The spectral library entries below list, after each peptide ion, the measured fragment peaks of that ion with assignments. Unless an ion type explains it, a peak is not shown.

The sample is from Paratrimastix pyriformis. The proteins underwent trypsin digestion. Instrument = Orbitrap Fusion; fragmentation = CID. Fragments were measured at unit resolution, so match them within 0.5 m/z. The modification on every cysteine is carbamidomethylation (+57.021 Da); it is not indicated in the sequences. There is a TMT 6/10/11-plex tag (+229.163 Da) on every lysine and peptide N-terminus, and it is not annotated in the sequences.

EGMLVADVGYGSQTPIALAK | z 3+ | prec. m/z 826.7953
- 376.3(32) y1
- 421.4(31) y6++
- 447.4(43) y2
- 560.3(22) y3
- 631.4(24) y4
- 632.9(28) b10++
- 661.6(27) b11++
- 704.8(10) b12++
- 709.2(12) y12-H2O++
- 718.2(11) y12++
- 759.4(29) b5
- 760.5(12) b5 isotope
- 841.6(100) y6
- 924.7(11) b16++
- 942.6(34) y7
- 943.8(22) y7 isotope
- 945.4(19) b7
- 946.5(11) b7 isotope
- 960.3(20) b17++
- 1017.0(39) b18++
- 1044.6(43) b8
- 1045.6(18) b8 isotope
- 1101.6(22) b9
- 1264.7(18) b10
- 1265.7(14) b10 isotope
- 1408.8(11) b12
- 1637.9(13) b14
- 1638.8(13) b14 isotope
Confidence: confident

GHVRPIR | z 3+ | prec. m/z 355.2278
- 175.2(46) y1
- 212.8(21) b2++
- 287.2(9) b1
- 288.0(21) y2
- 320.9(16) y5++
- 340.4(53) b4++
- 349.5(45) parent-H2O+++
- 367.3(12) y3-H2O
- 385.3(96) y3
- 386.3(14) y3 isotope
- 388.6(13) b5++
- 396.3(13) a2
- 424.3(90) b2
- 425.3(12) b2 isotope
- 445.6(100) b6++
Confidence: confident

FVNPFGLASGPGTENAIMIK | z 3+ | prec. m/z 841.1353
- 376.3(62) y1
- 489.4(36) y2
- 503.0(28) b7++
- 538.5(28) b8++
- 590.3(19) b3
- 620.4(66) y3
- 621.4(18) y3 isotope
- 651.8(31) y10++
- 678.6(13) b12-H2O++
- 680.6(33) y11++
- 724.1(26) y12++
- 733.5(26) y4
- 738.1(13) b13++
- 891.5(23) b6
- 895.3(100) b16++
- 918.4(13) y6 or y16++
- 951.4(23) b17++
- 1004.6(24) b7
- 1016.9(20) b18++
- 1047.6(12) y7
- 1075.6(30) b8
- 1076.7(22) b8 isotope
- 1162.7(20) b9
- 1163.9(16) b9 isotope
- 1219.7(27) b10
- 1220.7(24) b10 isotope
- 1302.8(18) y10
- 1303.9(15) y10 isotope
Confidence: confident

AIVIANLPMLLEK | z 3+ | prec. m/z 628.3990
- 349.3(4) b5++
- 376.3(43) y1
- 377.3(7) y1 isotope
- 406.6(13) b6++
- 462.9(49) b7++
- 471.5(9) y6-H2O++
- 480.3(34) y6++
- 487.4(5) y2-H2O
- 505.3(60) y2
- 506.4(17) y2 isotope
- 511.5(29) b8++
- 513.3(10) b3
- 514.3(3) b3 isotope
- 577.1(28) b9++
- 600.3(5) y3-H2O
- 618.4(35) y3
- 690.3(100) b11++
- 697.4(7) b5
- 731.5(6) y4
- 754.8(43) b12++
- 811.5(19) b6
- 812.5(12) b6 isotope
- 924.5(37) b7
- 959.6(24) y6
- 960.6(11) y6 isotope
- 1152.7(3) b9
Confidence: confident